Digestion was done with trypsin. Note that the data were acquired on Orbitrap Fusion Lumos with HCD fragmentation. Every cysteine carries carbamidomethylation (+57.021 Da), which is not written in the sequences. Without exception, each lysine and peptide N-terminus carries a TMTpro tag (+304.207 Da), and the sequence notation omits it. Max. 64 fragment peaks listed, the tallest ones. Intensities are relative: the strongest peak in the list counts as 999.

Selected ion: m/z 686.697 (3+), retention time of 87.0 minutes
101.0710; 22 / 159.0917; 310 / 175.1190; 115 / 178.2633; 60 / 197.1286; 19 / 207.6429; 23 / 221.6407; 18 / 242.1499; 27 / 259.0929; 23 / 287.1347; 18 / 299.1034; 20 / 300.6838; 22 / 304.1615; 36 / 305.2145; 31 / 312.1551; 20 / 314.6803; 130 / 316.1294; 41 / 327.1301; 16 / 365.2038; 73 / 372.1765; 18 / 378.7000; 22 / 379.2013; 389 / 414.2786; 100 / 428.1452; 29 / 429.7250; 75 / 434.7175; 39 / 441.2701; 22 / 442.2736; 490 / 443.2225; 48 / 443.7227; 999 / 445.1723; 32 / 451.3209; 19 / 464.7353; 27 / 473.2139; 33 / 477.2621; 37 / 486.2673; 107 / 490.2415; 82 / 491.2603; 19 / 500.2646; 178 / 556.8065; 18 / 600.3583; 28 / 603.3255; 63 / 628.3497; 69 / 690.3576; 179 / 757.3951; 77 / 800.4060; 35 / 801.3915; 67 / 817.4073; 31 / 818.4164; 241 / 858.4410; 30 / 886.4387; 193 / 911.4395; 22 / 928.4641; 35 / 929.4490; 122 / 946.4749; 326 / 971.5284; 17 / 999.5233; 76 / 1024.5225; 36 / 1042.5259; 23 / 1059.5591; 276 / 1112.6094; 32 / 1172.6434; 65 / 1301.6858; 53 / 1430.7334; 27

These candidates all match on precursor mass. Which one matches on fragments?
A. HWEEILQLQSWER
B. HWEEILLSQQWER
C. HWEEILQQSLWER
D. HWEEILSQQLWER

Answer: C, HWEEILQQSLWER.

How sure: high
Explained peaks:
ion	m/z
b4 2+	443.7227
b1	442.2736
b3 2+	379.2013
y7	946.4749
Imm-W	159.0917
y8	1059.5591
y6	818.4164
b4	886.4387
y5	690.3576
b5 2+	500.2646
b2 2+	314.6803
y7-NH3	929.4490
y1	175.1190
a1	414.2786
y3	490.2415
b3	757.3951
b5	999.5233
b2	628.3497
y6-NH3	801.3915
y9	1172.6434
y4	603.3255
y10	1301.6858
internal-WE	316.1294
b4-H2O 2+	434.7175
y2	304.1615
y6-H2O	800.4060
y7-H2O	928.4641
y3-NH3	473.2139
b6	1112.6094
internal-WEE	445.1723
cleaved tag	305.2145
a4	858.4410
a2	600.3583
internal-LQ	242.1499
y11	1430.7334
y7-H2O 2+	464.7353
internal-EE	259.0929
y8-NH3	1042.5259
Imm-Q	101.0710
b5-H2O 2+	491.2603
b6 2+	556.8065
b1 2+	221.6407
y2-NH3	287.1347
internal-EEI	372.1765
a5	971.5284